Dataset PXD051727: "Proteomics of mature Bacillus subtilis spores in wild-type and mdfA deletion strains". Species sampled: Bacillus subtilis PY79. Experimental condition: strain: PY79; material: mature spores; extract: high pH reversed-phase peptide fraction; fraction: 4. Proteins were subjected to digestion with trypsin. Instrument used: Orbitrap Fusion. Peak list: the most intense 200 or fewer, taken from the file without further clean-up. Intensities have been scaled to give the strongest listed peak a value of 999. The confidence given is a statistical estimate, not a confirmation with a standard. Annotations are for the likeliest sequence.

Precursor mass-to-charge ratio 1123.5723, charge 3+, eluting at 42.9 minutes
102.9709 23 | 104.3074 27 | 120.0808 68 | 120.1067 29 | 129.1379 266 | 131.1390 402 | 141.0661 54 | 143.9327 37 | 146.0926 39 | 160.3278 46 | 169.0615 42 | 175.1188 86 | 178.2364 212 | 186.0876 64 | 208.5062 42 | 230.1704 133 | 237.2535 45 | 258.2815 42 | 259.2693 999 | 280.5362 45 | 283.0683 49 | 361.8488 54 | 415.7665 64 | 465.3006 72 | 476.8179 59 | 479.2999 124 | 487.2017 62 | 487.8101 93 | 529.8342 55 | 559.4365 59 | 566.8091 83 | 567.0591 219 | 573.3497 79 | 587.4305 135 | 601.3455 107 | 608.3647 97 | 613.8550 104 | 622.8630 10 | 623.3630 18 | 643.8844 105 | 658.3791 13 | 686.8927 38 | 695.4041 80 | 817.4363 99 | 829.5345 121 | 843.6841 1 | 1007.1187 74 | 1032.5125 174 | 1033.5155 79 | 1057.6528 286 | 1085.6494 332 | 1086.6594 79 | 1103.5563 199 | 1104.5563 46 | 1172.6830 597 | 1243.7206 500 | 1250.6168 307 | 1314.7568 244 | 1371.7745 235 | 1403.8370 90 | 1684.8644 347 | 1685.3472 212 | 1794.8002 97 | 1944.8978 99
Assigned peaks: Imm-F (120.0808); reporter (129.1379); reporter (131.1390); y1 (175.1188); internal GQ (186.0876); cleaved tag (230.1704); b4++ (479.2999); a1 (559.4365); b1 (587.4305); y5 (601.3455); b7-NH3++ (613.8550); b3 (829.5345); y9 (1032.5125); y9 M+1 (1033.5155); a5 (1057.6528); b5 (1085.6494); b5 M+1 (1086.6594); y10 (1103.5563); y10 M+1 (1104.5563); b6 (1172.6830); b7 (1243.7206); y11 (1250.6168); b8 (1314.7568); b9 (1371.7745); precursor++ (1684.8644)
Suggested sequence: [TMT6plex]-K[TMT6plex]QNQQSAAGQGQFGTEFASETNAQQVR
Est. probability: 99%
Calculated mass: 3367.6911 Da | Precursor mass error: +1.2 ppm | Matched intensity: 59% | From protein: Small, acid-soluble spore protein gamma-type (sspE, P07784) | Residues: 17-43 | Organism: Bacillus subtilis | Order not fixed by the main ion series: Q2-N3, Q10-E16, S19-N22, A23-V26